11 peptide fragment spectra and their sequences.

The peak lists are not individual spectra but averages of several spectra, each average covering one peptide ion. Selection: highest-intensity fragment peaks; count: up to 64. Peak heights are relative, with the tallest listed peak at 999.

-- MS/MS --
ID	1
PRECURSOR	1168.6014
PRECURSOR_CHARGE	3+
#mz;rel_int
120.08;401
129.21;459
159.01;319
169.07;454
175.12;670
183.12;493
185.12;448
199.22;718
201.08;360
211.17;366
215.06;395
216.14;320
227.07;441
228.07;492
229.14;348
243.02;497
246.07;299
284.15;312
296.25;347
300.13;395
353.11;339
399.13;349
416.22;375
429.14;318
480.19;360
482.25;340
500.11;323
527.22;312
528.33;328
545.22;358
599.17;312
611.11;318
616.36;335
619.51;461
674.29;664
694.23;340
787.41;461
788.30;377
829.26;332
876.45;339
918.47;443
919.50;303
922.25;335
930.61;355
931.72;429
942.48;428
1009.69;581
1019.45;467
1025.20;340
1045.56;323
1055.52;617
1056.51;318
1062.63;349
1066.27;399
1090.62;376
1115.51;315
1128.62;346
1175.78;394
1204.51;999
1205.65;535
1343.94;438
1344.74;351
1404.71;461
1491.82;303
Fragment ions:
175.12  y1
246.07  y2
416.22  y4
545.22  y5
674.29  y6
787.41  y7
918.47  y8
1090.62  y10
1204.51  y11
1404.71  y13
1491.82  y14
1175.78  y22++
201.08  b4++
616.36  b7
1055.52  b11
942.48  b10 or b19++
1019.45  y9 or y19++
919.50  y8 13C
1056.51  b11 13C
1205.65  y11 13C
Call: SKGQGTGNVLIVTLVDAETESSINATMLEEGLAR
Confidence in the match: 0.99
Share of listed intensity explained: 35%; Backbone bonds with an ion: 15 of 33

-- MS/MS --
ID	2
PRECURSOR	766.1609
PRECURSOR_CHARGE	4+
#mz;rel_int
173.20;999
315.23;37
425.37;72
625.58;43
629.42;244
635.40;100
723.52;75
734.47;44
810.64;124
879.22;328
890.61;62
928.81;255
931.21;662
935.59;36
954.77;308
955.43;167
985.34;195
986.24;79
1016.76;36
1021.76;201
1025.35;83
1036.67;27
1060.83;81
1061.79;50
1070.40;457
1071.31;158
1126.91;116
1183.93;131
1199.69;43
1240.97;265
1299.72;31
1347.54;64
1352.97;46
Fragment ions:
629.42  y6
1036.67  y9
810.64  y14++
879.22  y15++
928.81  y16++
985.34  y17++
1070.40  y19++
1126.91  y20++
1183.93  y21++
1240.97  y22++
1347.54  y24++
931.21  y25+++
954.77  y26+++
173.20  a2
Call: TVAPNVNNLVALVHRPNESFFLAPQADK
Confidence in the match: 0.90
Share of listed intensity explained: 74%; Backbone bonds with an ion: 13 of 27

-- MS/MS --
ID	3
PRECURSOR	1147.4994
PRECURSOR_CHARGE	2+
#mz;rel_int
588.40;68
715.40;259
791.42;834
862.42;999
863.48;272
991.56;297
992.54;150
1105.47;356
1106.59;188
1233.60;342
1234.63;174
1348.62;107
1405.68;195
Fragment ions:
791.42  y8
862.42  y9
991.56  y10
1105.47  y11
1233.60  y12
1348.62  y13
1405.68  y14
715.40  b7
863.48  y9 13C
992.54  y10 13C
1106.59  y11 13C
1234.63  y12 13C
Call: VAETGWASSGDQNEAGASSENAR
Confidence in the match: 0.90
Share of listed intensity explained: 98%; Backbone bonds with an ion: 8 of 22

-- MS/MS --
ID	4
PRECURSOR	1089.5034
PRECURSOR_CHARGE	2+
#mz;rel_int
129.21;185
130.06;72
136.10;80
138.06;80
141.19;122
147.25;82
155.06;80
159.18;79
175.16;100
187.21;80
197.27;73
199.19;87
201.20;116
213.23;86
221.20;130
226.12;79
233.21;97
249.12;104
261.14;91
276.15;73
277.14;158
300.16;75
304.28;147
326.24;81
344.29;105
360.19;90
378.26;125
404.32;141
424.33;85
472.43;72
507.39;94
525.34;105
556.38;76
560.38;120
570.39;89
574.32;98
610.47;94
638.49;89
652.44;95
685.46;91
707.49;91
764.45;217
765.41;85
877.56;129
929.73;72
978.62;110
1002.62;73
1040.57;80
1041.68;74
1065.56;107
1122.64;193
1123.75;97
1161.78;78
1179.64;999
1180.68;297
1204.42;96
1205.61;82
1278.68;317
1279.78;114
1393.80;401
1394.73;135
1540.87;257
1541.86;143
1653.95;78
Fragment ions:
404.32  y4
560.38  y5
707.49  y6
764.45  y7
877.56  y8
978.62  y9
1065.56  y10
1122.64  y11
1179.64  y12
1278.68  y13
1393.80  y14
1540.87  y15
1653.95  y16
249.12  b2
378.26  b3
525.34  b4
638.49  b5
233.21  y2-NH3
1161.78  y12-H2O
360.19  b3-H2O
507.39  b4-H2O
221.20  a2
610.47  a5
765.41  y7 13C
1123.75  y11 13C
1180.68  y12 13C
1279.78  y13 13C
1394.73  y14 13C
1541.86  y15 13C
Call: TFEM[Oxidation]LFDVGGSTLGFRPGAC[Carbamidomethyl]
Confidence in the match: 0.99
Share of listed intensity explained: 61%; Backbone bonds with an ion: 15 of 19

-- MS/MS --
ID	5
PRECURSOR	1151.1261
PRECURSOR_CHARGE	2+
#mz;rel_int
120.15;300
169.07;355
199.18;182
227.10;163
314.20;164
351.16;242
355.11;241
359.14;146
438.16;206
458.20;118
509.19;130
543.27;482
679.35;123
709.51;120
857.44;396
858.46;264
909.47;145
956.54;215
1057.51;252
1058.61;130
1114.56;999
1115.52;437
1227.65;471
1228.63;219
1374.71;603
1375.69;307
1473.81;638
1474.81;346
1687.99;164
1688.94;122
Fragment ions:
359.14  y3
857.44  y9
956.54  y10
1057.51  y11
1114.56  y12
1227.65  y13
1374.71  y14
1473.81  y15
1687.99  y17
909.47  b10-H2O
543.27  y5 or b6
679.35  y14-H2O++ or y14-NH3++
120.15  immonium F
858.46  y9 13C
1058.61  y11 13C
1115.52  y12 13C
1228.63  y13 13C
1375.69  y14 13C
1474.81  y15 13C
1688.94  y17 13C
Call: TSASPVATIVFLGTVVGGTPSSPR
Confidence in the match: 0.90
Share of listed intensity explained: 78%; Backbone bonds with an ion: 9 of 23

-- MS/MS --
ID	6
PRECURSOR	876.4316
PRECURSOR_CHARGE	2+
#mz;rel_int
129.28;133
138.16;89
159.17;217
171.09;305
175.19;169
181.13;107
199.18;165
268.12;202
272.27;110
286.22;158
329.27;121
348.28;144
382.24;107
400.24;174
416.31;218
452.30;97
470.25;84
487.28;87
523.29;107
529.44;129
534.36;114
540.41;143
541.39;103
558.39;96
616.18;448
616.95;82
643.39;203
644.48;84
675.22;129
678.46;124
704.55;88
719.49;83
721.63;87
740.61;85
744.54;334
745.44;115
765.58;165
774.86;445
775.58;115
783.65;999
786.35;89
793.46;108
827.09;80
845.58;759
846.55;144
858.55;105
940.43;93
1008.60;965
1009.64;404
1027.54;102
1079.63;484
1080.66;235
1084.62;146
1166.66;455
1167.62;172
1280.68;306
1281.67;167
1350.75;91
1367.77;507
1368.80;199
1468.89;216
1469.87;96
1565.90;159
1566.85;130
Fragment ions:
175.19  y1
272.27  y2
329.27  y3
416.31  y4
529.44  y5
643.39  y6
744.54  y7
845.58  y8
1008.60  y9
1079.63  y10
540.41  y10++
1166.66  y11
1280.68  y12
1367.77  y13
1468.89  y14
1565.90  y15
783.65  y15++
1350.75  y13-NH3
159.17  a2
558.39  a6
644.48  y6 13C
745.44  y7 13C
846.55  y8 13C
1009.64  y9 13C
1080.66  y10 13C
1167.62  y11 13C
1281.67  y12 13C
1368.80  y13 13C
1469.87  y14 13C
1566.85  y15 13C
Call: SVPTSNSAYTTNLSGPR
Confidence in the match: 0.99
Share of listed intensity explained: 64%; Backbone bonds with an ion: 15 of 16

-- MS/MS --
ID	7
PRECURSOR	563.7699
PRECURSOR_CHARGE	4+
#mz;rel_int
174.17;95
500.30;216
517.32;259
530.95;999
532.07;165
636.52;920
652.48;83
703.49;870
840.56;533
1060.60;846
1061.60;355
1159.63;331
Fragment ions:
703.49  y6
840.56  y7
1060.60  y9
530.95  y9++
1159.63  y10
517.32  b6
500.30  b6-NH3
652.48  a7
1061.60  y9 13C
Call: TAATDGYDAVQVGYHGVREDK
Confidence in the match: 0.90
Share of listed intensity explained: 79%; Backbone bonds with an ion: 5 of 20

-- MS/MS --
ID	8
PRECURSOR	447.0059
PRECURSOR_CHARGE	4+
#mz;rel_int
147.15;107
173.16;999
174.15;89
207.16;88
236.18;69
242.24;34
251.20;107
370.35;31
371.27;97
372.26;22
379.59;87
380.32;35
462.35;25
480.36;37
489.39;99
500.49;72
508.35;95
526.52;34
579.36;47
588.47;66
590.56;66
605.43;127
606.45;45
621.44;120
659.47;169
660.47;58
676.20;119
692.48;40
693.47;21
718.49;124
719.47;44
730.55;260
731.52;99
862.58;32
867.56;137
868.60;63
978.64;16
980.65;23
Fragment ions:
147.15  y1
489.39  y4
588.47  y5
659.47  y6
730.55  y7
867.56  y8
980.65  y9
526.52  y10++
676.20  y13++
242.24  y2-H2O
370.35  y3-H2O
371.27  y3-NH3
590.56  b12-H2O++
173.16  a2
372.26  y3-NH3 13C
660.47  y6 13C
731.52  y7 13C
868.60  y8 13C
Call: TVPHLADAIHAAVTQLK
Confidence in the match: 0.99
Share of listed intensity explained: 65%; Backbone bonds with an ion: 9 of 16

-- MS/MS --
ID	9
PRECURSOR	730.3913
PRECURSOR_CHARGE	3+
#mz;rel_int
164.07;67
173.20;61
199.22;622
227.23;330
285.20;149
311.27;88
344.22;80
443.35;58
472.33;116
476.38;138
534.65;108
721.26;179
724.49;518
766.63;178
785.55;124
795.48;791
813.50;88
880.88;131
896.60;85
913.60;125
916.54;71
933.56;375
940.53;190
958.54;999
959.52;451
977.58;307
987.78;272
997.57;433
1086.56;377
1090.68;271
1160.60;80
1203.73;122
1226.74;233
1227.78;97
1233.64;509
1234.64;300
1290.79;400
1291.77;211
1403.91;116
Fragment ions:
977.58  y8
1090.68  y9
1203.73  y10
1290.79  y11
1403.91  y12
766.63  y14++
880.88  y17++
987.78  y19++
199.22  b2-NH3
472.33  a5
724.49  prec-H2O+++
1291.77  y11 13C
Call: SQVNAASGAISLIQLQEGM[Oxidation]KK
Confidence in the match: 0.90
Share of listed intensity explained: 33%; Backbone bonds with an ion: 8 of 20

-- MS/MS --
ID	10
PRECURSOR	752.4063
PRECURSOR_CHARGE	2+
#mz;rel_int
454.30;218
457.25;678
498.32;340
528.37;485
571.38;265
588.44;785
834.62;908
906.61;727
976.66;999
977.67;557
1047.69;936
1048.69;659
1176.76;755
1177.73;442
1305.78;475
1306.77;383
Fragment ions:
588.44  y5
834.62  y7
976.66  y9
1047.69  y10
1176.76  y11
1305.78  y12
457.25  b4
528.37  b5
571.38  a6 or y5-NH3
977.67  y9 13C
1048.69  y10 13C
1177.73  y11 13C
1306.77  y12 13C
Call: TPEEAAAFVVQTLK
Confidence in the match: 0.90
Share of listed intensity explained: 87%; Backbone bonds with an ion: 6 of 13

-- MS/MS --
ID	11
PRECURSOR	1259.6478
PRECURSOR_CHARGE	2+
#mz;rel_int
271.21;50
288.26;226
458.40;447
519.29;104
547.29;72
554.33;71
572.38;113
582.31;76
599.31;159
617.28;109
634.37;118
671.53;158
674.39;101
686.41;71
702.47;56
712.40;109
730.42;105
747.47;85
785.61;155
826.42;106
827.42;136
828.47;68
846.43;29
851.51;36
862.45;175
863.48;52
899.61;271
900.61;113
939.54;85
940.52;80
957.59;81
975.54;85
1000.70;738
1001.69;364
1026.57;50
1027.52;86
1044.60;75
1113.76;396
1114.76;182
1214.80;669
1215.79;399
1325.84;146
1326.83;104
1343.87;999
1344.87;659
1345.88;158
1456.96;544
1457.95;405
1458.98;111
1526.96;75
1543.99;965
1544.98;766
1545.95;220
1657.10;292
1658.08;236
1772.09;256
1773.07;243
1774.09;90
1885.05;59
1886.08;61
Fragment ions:
288.26  y2
458.40  y4
785.61  y7
899.61  y8
1000.70  y9
1113.76  y10
1214.80  y11
1343.87  y12
1456.96  y13
1543.99  y14
1657.10  y15
1772.09  y16
1885.05  y17
519.29  b5
634.37  b6
747.47  b7
862.45  b8
975.54  b9
271.21  y2-NH3
554.33  y5-NH3
1325.84  y12-H2O
1526.96  y14-NH3
617.28  b6-NH3
730.42  b7-NH3
957.59  b9-H2O
1044.60  b10-H2O
863.48  b8 13C
900.61  y8 13C
1001.69  y9 13C
1114.76  y10 13C
1215.79  y11 13C
1344.87  y12 13C
1457.95  y13 13C
1544.98  y14 13C
1658.08  y15 13C
1773.07  y16 13C
1886.08  y17 13C
Call: STTNDDLDLSIETLTNDVIAVIR
Confidence in the match: 0.99
Share of listed intensity explained: 83%; Backbone bonds with an ion: 14 of 22

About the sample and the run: Species of origin: Zea mays. These are HCD spectra. Fragment masses are of low resolution, good to about 0.5 m/z.